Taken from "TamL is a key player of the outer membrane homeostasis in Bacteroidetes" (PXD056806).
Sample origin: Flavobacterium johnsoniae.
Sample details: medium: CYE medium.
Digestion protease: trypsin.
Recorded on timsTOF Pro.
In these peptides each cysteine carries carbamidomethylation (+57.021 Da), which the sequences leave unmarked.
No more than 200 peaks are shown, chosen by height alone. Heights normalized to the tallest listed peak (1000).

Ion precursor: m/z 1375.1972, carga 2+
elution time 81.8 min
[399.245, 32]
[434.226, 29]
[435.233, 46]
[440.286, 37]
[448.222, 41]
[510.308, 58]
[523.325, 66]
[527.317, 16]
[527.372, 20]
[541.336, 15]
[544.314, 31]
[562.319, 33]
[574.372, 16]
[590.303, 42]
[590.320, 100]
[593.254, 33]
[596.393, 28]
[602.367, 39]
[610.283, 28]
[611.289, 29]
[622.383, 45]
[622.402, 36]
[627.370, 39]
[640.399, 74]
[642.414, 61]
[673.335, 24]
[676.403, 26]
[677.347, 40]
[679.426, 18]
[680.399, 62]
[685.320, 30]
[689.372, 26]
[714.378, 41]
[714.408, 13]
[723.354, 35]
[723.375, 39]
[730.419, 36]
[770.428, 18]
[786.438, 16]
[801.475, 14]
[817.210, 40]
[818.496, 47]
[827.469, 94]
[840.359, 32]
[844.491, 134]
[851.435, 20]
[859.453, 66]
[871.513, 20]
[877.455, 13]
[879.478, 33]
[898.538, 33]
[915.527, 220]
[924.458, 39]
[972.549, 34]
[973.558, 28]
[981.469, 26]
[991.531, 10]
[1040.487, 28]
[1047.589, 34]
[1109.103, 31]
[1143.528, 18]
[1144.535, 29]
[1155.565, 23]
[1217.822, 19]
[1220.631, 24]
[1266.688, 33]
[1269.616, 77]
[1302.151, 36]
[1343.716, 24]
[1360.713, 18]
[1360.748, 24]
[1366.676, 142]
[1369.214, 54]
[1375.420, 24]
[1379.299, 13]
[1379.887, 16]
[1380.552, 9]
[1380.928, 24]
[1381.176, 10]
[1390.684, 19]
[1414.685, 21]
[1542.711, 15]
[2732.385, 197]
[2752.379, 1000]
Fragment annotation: 610.283 (y5) | 723.375 (y6 +L) | 851.435 (y7 +Q) | 1143.528 (y9 +YE) | 1155.565 (y20++) | 440.286 (b4) | 541.336 (b5 +T) | 640.399 (b6 +V) | 844.491 (b8 +GF) | 915.527 (b9 +A) | 1360.713 (b13) | 593.254 (y5-NH3) | 523.325 (b5-H2O) | 622.402 (b6-H2O) | 679.426 (b7-H2O) | 680.399 (b7-NH3) | 827.469 (b8-NH3) | 1343.716 (b13-NH3) | 1366.676 (parent-NH3++)
What it could be:
1) VLINTVGFAPNSFFVYEQLYDANK 90%
PTMs: none; Monoisotopic mass: 2748.3799 Da; Intensity explained: 26%; Source protein: SusC-like TonB-dependent receptor (Fjoh_1405, A5FK31); Protein positions: 791-814; Precursor neutral mass: 2748.380 Da